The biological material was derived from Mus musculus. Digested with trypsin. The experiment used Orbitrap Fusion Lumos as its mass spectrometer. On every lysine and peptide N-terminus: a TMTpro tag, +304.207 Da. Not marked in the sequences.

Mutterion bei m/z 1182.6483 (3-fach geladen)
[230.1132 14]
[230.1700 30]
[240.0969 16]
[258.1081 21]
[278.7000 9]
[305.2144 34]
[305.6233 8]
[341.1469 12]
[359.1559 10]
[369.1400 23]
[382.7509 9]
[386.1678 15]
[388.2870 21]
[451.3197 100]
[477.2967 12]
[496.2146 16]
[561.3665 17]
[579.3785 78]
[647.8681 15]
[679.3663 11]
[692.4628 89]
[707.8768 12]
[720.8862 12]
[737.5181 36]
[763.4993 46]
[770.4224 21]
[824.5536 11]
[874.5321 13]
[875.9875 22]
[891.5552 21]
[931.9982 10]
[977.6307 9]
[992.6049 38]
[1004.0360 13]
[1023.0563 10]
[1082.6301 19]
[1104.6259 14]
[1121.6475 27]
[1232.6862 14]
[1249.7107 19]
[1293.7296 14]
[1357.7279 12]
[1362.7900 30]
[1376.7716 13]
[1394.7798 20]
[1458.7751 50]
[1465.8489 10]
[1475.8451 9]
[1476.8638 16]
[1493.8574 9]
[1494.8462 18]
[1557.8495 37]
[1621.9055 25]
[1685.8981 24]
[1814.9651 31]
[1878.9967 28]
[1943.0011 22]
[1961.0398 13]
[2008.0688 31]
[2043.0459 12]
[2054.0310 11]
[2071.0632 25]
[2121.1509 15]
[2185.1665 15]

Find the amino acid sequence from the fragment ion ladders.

In neutral form, the 3+ precursor at m/z 1182.6483 has a mass of 3544.923 Da.

y-ion series, C-terminus onward, starting at 19.018 (water plus a proton):
y1 451.3197: +432.3019 = K(+304.21)
y2 579.3785: +128.0588 = Q
y3 692.4628: +113.0843 = L/I
y4 763.4993: +71.0365 = A
y5 891.5552: +128.0559 = Q
y6 992.6049: +101.0497 = T
y7 1121.6475: +129.0426 = E
y8 1249.7107: +128.0632 = Q
y9 1362.7900: +113.0793 = L/I
Mass difference, last y ion to MH+: 2183.14 = an unassigned stretch

With a proton (1.007) as the starting point, the b ladder from the N-terminus reads:
b1 737.5181: +736.5108 = K(+304.21) with the terminal +304.21
b2 824.5536: +87.0355 = S
b4 1082.6301: +258.0765 = perhaps E + E
b6 1357.7279: +275.0978 = a gap, perhaps M(+15.99) + Q
b7 1458.7751: +101.0472 = T
b8 1557.8495: +99.0744 = V
b9 1685.8981: +128.0486 = Q
b11 1943.0011: +257.1030 = a gap, perhaps A + W, or E + Q
b12 2071.0632: +128.0621 = Q

From b 2071.0632, y 1362.7900 and the neutral mass: 113.08 = L/I

Together the steps give KS<258.0765><275.0978>TVQ<257.1030>QLLQETQALQK, with each open stretch written as its mass. Read L as L or I.

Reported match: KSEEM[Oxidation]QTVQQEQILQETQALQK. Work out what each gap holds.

258.0765 Da is EE, whose residues add up to 258.085.
275.0978 Da is M[Oxidation]Q, whose residues add up to 275.094.
257.1030 Da is QE, whose residues add up to 257.101.
Whole peptide: calculated 3544.923 Da, measured 3544.923.

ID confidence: 99%
Marked peaks:
mz,ion
451.3197,y1
692.4628,y3
579.3785,y2
1458.7751,b7
763.4993,y4
992.6049,y6
1557.8495,b8
737.5181,b1
305.2144,whole tag
1362.7900,y9
1878.9967,b11-CH4SO
1121.6475,y7
1621.9055,b9-CH4SO
2071.0632,b12
1685.8981,b9
1943.0011,b11
770.4224,b8-H2O²⁺
258.1081,internal QE
891.5552,y5
1394.7798,b7-CH4SO
1082.6301,b4
1249.7107,y8
561.3665,y2-H2O
240.0969,internal QE-H2O
386.1678,internal QQE
1293.7296,b6-CH4SO
1104.6259,y7-NH3
230.1132,internal QT
1232.6862,y8-NH3
874.5321,y5-NH3
1357.7279,b6
477.2967,b3²⁺
720.8862,b7-H2O²⁺
341.1469,internal QET-H2O
679.3663,b6²⁺
824.5536,b2
2054.0310,b12-NH3
359.1559,internal QET